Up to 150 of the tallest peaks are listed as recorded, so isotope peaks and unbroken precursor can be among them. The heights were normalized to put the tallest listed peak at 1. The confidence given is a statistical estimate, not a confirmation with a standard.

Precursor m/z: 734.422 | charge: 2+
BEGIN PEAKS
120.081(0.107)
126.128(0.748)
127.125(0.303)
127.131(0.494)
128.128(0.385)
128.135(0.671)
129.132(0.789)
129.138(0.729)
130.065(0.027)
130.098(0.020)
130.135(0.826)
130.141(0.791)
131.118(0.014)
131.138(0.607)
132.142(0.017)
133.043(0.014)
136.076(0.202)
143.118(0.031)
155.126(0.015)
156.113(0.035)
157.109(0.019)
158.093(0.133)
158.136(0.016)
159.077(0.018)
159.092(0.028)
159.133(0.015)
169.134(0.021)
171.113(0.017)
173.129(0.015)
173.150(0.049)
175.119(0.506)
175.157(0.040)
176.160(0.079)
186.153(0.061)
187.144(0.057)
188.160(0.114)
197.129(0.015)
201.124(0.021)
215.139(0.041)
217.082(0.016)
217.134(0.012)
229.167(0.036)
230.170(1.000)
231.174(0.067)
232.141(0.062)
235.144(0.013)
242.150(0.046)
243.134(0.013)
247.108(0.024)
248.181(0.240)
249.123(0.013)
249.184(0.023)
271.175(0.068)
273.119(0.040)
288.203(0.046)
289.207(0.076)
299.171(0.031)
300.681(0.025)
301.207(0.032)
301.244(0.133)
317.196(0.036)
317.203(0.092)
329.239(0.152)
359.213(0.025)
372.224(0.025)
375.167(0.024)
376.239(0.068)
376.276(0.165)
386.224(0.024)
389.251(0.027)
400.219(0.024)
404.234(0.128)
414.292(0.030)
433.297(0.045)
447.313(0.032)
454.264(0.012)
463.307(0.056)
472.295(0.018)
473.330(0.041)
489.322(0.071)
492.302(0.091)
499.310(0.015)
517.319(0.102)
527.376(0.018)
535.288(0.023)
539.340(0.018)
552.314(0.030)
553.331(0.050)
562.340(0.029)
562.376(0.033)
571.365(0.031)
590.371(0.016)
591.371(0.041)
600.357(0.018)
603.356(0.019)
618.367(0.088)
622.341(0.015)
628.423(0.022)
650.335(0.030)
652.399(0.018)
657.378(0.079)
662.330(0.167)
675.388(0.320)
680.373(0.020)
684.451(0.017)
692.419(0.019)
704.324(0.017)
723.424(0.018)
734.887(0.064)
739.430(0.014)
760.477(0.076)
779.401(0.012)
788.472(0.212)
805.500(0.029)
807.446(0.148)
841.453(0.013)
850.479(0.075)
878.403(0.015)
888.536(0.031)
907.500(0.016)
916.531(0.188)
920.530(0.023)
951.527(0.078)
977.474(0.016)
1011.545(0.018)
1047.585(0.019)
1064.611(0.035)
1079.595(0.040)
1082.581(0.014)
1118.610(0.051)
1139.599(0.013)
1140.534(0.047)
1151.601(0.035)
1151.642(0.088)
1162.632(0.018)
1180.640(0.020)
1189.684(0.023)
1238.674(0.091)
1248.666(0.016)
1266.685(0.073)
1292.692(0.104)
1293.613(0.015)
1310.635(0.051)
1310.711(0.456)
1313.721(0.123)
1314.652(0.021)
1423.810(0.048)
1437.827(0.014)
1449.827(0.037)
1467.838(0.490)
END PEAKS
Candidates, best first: {"(tmt)-SSLTGLQYTLR": "secure"}
Modifications: a TMT 6/10/11-plex tag on the N-terminus
Monoisotopic mass: 1466.8296 Da
Backbone bonds with an ion: 10 of 10
Order not fixed by the main ion series: none
Annotated peaks:
ion	m/z
tag ion	230.170
reporter ion	130.135
reporter ion	130.141
reporter ion	129.132
reporter ion	126.128
reporter ion	129.138
reporter ion	128.135
reporter ion	131.138
y1+	175.119
reporter ion	127.131
p+	1467.838
reporter ion	128.128
b5+	675.388
reporter ion	127.125
b6+	788.472
immonium Y	136.076
b7+	916.531
y1-NH3+	158.093
b2+	404.234
b3+	517.319
b1+	317.203
b4+	618.367
y10+	1151.642
b5-H2O+	657.378
y8+	951.527
a1+	289.207
a6+	760.477
y7+	850.479
a3+	489.322
y2-NH3+	271.175
a2+	376.239
tag ion isotope	231.174
y2+	288.203
b8+	1079.595
y9+	1064.611
GLQ internal	299.171
a7+	888.536
y4+	552.314
y3+	389.251
y3-NH3+	372.224
b2-H2O+	386.224
TGLQ internal	400.219
y4-NH3+	535.288
b9+	1180.640
y5+	680.373
y1-H2O+	157.109
y9-NH3+	1047.585
b9-H2O+	1162.632
b4-H2O+	600.357
reporter ion isotope	132.142
a4+	590.371
b3-H2O+	499.310

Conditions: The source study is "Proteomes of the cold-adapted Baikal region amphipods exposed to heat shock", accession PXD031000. Recorded for this sample: organism: Eulimnogammarus cyaneus; material: whole body; mixed conditions: heat shock (24.6 °C, 24 h), control 6 °C before and after exposition, pooled reference. Proteolytic enzyme: trypsin. The instrument was Q Exactive. Multiply charged fragments may be listed at their singly charged m/z, since the data were charge-deconvoluted.